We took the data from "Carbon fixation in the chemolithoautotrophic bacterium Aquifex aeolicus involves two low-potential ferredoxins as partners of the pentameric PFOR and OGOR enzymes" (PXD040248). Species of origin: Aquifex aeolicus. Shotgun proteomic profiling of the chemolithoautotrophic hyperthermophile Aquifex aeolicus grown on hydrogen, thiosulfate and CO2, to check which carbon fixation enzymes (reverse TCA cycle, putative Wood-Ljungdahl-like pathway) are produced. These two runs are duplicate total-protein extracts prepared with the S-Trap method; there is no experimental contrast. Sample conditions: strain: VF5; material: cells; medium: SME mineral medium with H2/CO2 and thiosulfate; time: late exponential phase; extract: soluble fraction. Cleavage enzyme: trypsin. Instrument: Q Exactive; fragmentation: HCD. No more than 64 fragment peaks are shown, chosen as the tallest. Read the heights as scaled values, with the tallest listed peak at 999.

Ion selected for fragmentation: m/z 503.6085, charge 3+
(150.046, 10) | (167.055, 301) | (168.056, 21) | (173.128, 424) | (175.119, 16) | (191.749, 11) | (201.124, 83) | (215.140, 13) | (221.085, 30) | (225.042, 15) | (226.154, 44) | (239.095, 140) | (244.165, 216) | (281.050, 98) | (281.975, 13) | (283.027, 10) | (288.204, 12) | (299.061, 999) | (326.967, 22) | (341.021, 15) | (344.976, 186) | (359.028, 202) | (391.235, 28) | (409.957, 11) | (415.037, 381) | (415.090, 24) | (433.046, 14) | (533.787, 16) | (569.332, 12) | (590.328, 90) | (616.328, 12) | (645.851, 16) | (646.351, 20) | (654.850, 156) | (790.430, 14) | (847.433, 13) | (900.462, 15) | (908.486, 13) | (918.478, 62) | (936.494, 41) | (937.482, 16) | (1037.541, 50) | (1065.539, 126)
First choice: SLELDRYGLAFPK - fairly confident, 90%
Elemental formula: C70H109N17O20
Bonds covered: 5 of 12
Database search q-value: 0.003
Protein match: Carbamoyl phosphate synthase large chain, N-terminal section (carB1, O67869)
Stretches of unproven order: S1-L2, D5-A10, P12-K13
Assignments:
(150.046, 10) unassigned | (167.055, 301) unassigned | (168.056, 21) unassigned | (173.128, 424) a(2) | (175.119, 16) unassigned | (191.749, 11) unassigned | (201.124, 83) b(2) | (215.140, 13) unassigned | (221.085, 30) unassigned | (225.042, 15) unassigned | (226.154, 44) y(2)-H2O | (239.095, 140) unassigned | (244.165, 216) y(2) | (281.050, 98) unassigned | (281.975, 13) unassigned | (283.027, 10) unassigned | (288.204, 12) unassigned | (299.061, 999) unassigned | (326.967, 22) unassigned | (341.021, 15) unassigned | (344.976, 186) unassigned | (359.028, 202) unassigned | (391.235, 28) y(3) | (409.957, 11) unassigned | (415.037, 381) unassigned | (415.090, 24) unassigned | (433.046, 14) unassigned | (533.787, 16) y(9) 2+ | (569.332, 12) unassigned | (590.328, 90) y(10) 2+ | (616.328, 12) unassigned | (645.851, 16) y(11)-H2O 2+ | (646.351, 20) y(11)-H2O 2+ isotope | (654.850, 156) y(11) 2+ | (790.430, 14) unassigned | (847.433, 13) unassigned | (900.462, 15) unassigned | (908.486, 13) unassigned | (918.478, 62) unassigned | (936.494, 41) unassigned | (937.482, 16) unassigned | (1037.541, 50) unassigned | (1065.539, 126) unassigned